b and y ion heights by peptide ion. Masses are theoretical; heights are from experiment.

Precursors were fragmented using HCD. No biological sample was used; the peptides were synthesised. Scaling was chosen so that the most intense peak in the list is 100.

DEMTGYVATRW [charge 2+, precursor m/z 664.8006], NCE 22
205.097 28 y1+
245.077 81 b2+
361.198 13 y2+
376.117 32 b3+
462.246 25 y3+
477.165 37 b4+
477.246 4 y8++
533.283 69 y4+
534.186 10 b5+
542.766 37 y9++
562.756 11 b10++
632.352 70 y5+
697.250 23 b6+
795.415 36 y6+
852.436 100 y7+
867.355 8 b8+
953.484 89 y8+
968.403 2 b9+
1084.524 30 y9+
1124.504 25 b10+

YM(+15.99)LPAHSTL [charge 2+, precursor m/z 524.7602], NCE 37
311.106 100 b2+
365.173 15 b6++
424.190 20 b3+
457.241 62 y4+
528.278 29 y5+
625.330 90 y6+
738.414 44 y7+
885.450 17 y8+

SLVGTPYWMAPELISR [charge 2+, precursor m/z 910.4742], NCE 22
175.119 4 y1+
201.123 10 b2+
262.151 9 y2+
300.192 8 b3+
357.213 5 b4+
375.235 4 y3+
458.261 30 b5+
681.847 46 y11++
714.414 41 y6+
732.371 6 y12++
760.882 10 y13++
785.452 28 y7+
810.416 14 y14++
904.456 4 b8+
916.492 25 y8+
1035.497 5 b9+
1102.571 17 y9+
1106.534 6 b10+
1265.635 5 y10+
1362.688 100 y11+
1463.735 3 y12+
1520.757 13 y13+

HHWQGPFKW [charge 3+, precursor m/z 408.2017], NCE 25
138.066 3 b2++
205.097 20 y1+
231.106 15 b3++
275.125 100 b2+
289.160 27 y4++
295.135 54 b4++
317.671 10 y5++
323.646 28 b5++
333.192 29 y2+
372.172 6 b6++
381.700 9 y6++
461.204 21 b3+
480.261 10 y3+
577.313 25 y4+
589.263 6 b4+
634.335 45 y5+
646.284 18 b5+
762.393 3 y6+
890.406 12 b7+